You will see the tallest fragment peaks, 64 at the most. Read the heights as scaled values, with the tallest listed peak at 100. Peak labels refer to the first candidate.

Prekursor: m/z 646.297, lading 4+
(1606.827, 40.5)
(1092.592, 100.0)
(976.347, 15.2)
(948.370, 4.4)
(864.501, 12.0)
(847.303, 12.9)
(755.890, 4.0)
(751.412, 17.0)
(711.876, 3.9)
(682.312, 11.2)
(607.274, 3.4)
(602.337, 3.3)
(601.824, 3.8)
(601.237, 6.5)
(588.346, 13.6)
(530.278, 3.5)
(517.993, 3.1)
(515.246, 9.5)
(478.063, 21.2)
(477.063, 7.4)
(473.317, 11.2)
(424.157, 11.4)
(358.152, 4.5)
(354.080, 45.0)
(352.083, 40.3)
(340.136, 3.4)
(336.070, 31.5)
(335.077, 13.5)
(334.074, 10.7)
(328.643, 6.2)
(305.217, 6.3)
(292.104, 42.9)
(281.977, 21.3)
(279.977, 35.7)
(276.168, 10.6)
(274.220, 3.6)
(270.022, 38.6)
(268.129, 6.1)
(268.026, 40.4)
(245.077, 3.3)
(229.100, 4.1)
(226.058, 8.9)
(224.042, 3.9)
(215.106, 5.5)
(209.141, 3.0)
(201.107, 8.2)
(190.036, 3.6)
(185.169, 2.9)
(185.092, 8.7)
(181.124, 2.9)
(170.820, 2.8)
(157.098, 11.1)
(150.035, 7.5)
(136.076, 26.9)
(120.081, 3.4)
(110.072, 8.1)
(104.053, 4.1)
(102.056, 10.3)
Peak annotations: {"473.32": "y(4)", "588.35": "y(5)", "751.41": "y(6)", "864.50": "y(7)", "1092.59": "y(9)", "711.88": "y(12)++", "1606.83": "y(14)", "358.15": "b(3)", "601.24": "b(5)", "847.30": "b(7)", "424.16": "b(7)++", "976.35": "b(8)", "601.82": "y(10)-H2O++", "340.14": "b(3)-H2O", "515.25": "internal PSTTQ", "102.06": "imm. E", "104.05": "imm. M", "110.07": "imm. H", "136.08": "imm. Y"}
Peptide call: YGHNEMDEPSTTQPMLYDAVRK (90%)
Mods: none | Chemical formula: C110H168N30O38S2 | Theoretical neutral mass: 2581.1577 Da | Cleavages seen: 10 of 21 | Protein match: 2-oxoglutarate dehydrogenase E1 component (odhA, P23129) | Location: 463-484 | Neutral mass: 2581.159 Da | Residues the ladder does not order: Y1-H3, N4-E5, M6-D7, P9-S10, T11-Q13, P14-M15, A19-K22

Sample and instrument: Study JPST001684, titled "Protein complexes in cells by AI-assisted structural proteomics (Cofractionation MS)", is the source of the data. This one is from Bacillus subtilis subsp. subtilis str. 168. Experimental condition: strain: 168. Proteins were cut into peptides with trypsin. Source instrument: Q Exactive.